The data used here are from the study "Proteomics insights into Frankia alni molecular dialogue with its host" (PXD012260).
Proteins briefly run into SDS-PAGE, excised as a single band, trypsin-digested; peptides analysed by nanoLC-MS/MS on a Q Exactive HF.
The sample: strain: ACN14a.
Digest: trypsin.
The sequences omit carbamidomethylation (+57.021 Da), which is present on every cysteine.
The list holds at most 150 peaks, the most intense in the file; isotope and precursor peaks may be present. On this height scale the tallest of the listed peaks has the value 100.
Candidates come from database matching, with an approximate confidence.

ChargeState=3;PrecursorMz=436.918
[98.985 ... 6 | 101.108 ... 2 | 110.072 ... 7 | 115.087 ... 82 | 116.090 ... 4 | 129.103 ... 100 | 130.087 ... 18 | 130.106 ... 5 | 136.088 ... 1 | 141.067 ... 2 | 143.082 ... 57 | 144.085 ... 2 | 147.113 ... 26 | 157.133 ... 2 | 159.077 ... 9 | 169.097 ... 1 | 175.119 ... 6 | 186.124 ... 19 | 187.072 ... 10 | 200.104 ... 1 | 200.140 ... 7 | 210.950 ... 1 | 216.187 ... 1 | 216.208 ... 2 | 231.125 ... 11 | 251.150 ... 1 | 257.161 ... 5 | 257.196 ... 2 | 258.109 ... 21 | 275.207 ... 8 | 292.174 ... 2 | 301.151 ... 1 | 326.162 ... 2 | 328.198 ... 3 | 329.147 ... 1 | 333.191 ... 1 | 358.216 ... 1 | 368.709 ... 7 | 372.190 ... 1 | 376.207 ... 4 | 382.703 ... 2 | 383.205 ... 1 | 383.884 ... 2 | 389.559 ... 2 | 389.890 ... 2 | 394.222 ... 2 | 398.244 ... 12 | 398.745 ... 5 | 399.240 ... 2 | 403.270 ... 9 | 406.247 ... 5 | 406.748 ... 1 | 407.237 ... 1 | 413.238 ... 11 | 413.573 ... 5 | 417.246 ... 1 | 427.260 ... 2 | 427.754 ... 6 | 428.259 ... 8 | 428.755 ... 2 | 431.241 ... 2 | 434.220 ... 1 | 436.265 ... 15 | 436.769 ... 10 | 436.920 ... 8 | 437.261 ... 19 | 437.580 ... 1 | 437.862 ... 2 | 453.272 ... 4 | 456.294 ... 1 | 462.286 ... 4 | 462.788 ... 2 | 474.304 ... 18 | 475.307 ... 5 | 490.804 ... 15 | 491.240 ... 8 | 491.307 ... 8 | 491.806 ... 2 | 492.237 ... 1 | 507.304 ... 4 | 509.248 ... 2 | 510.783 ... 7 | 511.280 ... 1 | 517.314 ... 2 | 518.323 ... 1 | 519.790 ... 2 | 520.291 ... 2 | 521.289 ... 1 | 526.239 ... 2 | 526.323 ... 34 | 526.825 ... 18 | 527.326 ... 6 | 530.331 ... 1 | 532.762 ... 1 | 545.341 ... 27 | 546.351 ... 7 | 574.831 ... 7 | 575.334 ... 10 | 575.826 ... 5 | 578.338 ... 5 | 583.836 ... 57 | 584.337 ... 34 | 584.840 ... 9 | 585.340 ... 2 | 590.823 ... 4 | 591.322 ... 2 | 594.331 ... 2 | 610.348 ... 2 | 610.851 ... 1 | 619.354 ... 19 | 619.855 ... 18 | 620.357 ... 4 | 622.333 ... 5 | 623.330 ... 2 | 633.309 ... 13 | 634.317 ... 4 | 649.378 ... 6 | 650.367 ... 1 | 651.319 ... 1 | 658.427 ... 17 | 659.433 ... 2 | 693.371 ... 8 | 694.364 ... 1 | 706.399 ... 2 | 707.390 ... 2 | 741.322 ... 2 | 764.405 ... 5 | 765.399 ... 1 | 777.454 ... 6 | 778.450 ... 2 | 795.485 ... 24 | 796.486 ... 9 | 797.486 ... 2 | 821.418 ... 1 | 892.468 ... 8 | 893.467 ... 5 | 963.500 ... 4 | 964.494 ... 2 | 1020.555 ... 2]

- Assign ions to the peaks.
  * 147.113 = y1 +K
* 275.207 = y2 +K
* 403.270 = y4 +GA
* 474.304 = y5 +A
* 545.341 = y6 +A
* 658.427 = y7 +L
* 795.485 = y8 +H
* 398.244 = y8 2+
* 490.804 = y10 2+ +GK
* 526.323 = y11 2+ +A
* 583.836 = y12 2+ +D
* 389.559 = y12 3+
* 619.354 = y13 2+ +A
* 413.238 = y13 3+
* 143.082 = b2 +AA
* 258.109 = b3 +D
* 329.147 = b4 +A
* 651.319 = b7 +GKH
* 326.162 = b7 2+
* 764.405 = b8 +L
* 382.703 = b8 2+
* 963.500 = b11 +AAG
* 129.103 = y1-H2O
* 130.087 = y1-NH3
* 257.196 = y2-H2O
* 574.831 = y12-H2O 2+
* 610.348 = y13-H2O 2+
* 633.309 = b7-H2O
* 115.087 = a2
* 301.151 = a4
* 623.330 = a7
* 431.241 = prec-NH3 3+
* 436.920 = prec 3+
* 159.077 = int. AD-CO
* 186.124 = int. GK
* 187.072 = int. AD
* 200.104 = int. AAG
* 200.140 = int. AK
* 251.150 = int. HL
* 257.161 = int. AGK
* 328.198 = int. AGAK
* 372.190 = int. DAGK
* 394.222 = int. AGKH
* 436.265 = int. GKHL
* 101.108 = imm K
* 110.072 = imm H
* 116.090 = a2 13C
* 130.106 = y1-H2O 13C
* 144.085 = b2 13C
* 383.205 = b8 2+ 13C
* 389.890 = y12 3+ 13C
* 398.745 = y8 2+ 13C
* 413.573 = y13 3+ 13C
* 475.307 = y5 13C
* 491.307 = y10 2+ 13C
* 491.806 = y10 2+ 13C2
* 526.825 = y11 2+ 13C
* 527.326 = y11 2+ 13C2
* 575.334 = y12-H2O 2+ 13C
* 584.337 = y12 2+ 13C
* 584.840 = y12 2+ 13C2
* 585.340 = y12 2+ 13C3
* 610.851 = y13-H2O 2+ 13C
* 619.855 = y13 2+ 13C
* 620.357 = y13 2+ 13C2
* 634.317 = b7-H2O 13C
* 659.433 = y7 13C
* 796.486 = y8 13C
* 797.486 = y8 13C2

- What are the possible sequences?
  AADAGKHLAAGAKK
P(correct): 0.99
Not ruled out: none